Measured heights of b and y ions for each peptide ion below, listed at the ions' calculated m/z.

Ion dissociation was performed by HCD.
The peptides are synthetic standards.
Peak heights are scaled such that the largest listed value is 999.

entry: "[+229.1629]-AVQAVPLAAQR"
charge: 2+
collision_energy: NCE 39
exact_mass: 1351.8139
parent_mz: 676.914
mz: [175.119, 301.207, 303.178, 374.215, 400.276, 445.252, 528.334, 558.336, 599.371, 655.389, 698.440, 754.457, 795.493, 825.494, 908.577, 953.553, 979.614, 1050.651, 1052.621]
rel: [529, 899, 80, 70, 480, 90, 569, 20, 999, 599, 969, 160, 30, 230, 70, 270, 50, 30, 230]
assignment: ["y1", "b1", "y2", "y3", "b2", "y4", "b3", "y5", "b4", "y6", "b5", "y7", "b6", "y8", "b7", "y9", "b8", "b9", "y10"]

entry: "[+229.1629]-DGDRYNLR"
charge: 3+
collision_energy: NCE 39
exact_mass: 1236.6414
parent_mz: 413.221
mz: [175.119, 288.203, 337.177, 345.197, 361.209, 402.246, 418.709, 447.233, 475.730, 517.246, 532.272, 565.309]
rel: [869, 240, 360, 340, 699, 430, 130, 999, 619, 649, 150, 519]
assignment: ["y1", "y2", "b4^2", "b1", "y5^2", "y3", "b5^2", "y7^2", "b6^2", "b3", "b7^2", "y4"]

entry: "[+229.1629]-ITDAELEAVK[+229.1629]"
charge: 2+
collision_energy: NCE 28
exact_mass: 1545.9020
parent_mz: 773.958
mz: [343.254, 376.276, 444.302, 475.344, 546.381, 559.329, 630.366, 675.424, 759.409, 788.508, 872.493, 917.551, 988.588, 1001.535, 1072.572, 1103.615, 1171.641, 1204.662]
rel: [689, 799, 160, 240, 440, 999, 140, 190, 250, 190, 130, 70, 400, 180, 120, 60, 170, 240]
assignment: ["b1", "y1", "b2", "y2", "y3", "b3", "b4", "y4", "b5", "y5", "b6", "y6", "y7", "b7", "b8", "y8", "b9", "y9"]

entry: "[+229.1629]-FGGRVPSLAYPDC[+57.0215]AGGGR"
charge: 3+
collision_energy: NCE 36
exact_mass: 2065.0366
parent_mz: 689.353
mz: [175.119, 289.162, 324.195, 346.183, 373.729, 377.239, 395.169, 417.220, 465.772, 476.701, 522.314, 557.832, 577.251, 639.364, 647.383, 692.278, 745.404, 789.331, 825.419, 845.410, 860.938, 889.448, 917.959, 946.470, 952.394, 1023.431, 1043.620, 1114.657, 1136.515, 1277.720, 1320.600, 1419.669]
rel: [589, 30, 360, 60, 30, 80, 270, 120, 110, 50, 190, 490, 999, 559, 120, 190, 649, 949, 130, 160, 70, 100, 70, 200, 230, 240, 60, 140, 90, 120, 270, 90]
assignment: ["y1", "y3", "b4^2", "y4", "b5^2", "b1", "y8^2", "y5", "b7^2", "y9^2", "b8^2", "b9^2", "y6", "b10^2", "b4", "y7", "b12^2", "y8", "b13^2", "y17^2", "b14^2", "b15^2", "b16^2", "b17^2", "y9", "y10", "b8", "b9", "y11", "b10", "y13", "y14"]

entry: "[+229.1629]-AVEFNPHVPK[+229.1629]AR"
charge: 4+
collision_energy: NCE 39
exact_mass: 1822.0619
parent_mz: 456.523
mz: [175.119, 246.156, 301.207, 302.211, 312.870, 345.220, 350.737, 400.276, 468.801, 517.327, 529.318, 574.349, 647.883, 676.387, 700.467, 790.430, 799.535, 936.594]
rel: [140, 10, 300, 40, 80, 110, 549, 999, 360, 539, 829, 30, 10, 220, 320, 150, 90, 10]
assignment: ["y1", "y2", "b1", "y3^2", "y6^3", "y7^3", "y4^2", "b2", "y6^2", "y7^2", "b3", "y8^2", "y9^2", "b4", "y4", "b5", "y5", "y6"]

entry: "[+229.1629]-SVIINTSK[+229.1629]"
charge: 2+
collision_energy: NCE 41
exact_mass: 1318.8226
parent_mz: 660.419
mz: [317.202, 376.276, 416.271, 463.308, 529.355, 564.355, 642.439, 678.398, 756.482, 791.482, 857.529, 904.567, 1003.635]
rel: [895, 753, 999, 311, 843, 272, 298, 363, 182, 363, 39, 143, 52]
assignment: ["b1", "y1", "b2", "y2", "b3", "y3", "b4", "y4", "b5", "y5", "b6", "y6", "y7"]

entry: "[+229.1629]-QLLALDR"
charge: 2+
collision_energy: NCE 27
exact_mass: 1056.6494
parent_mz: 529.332
mz: [175.119, 290.146, 358.229, 403.230, 471.313, 474.267, 584.397, 587.351, 655.434, 700.435, 768.518, 883.545]
rel: [999, 20, 150, 10, 70, 30, 100, 50, 130, 80, 70, 390]
assignment: ["y1", "y2", "b1", "y3", "b2", "y4", "b3", "y5", "b4", "y6", "b5", "b6"]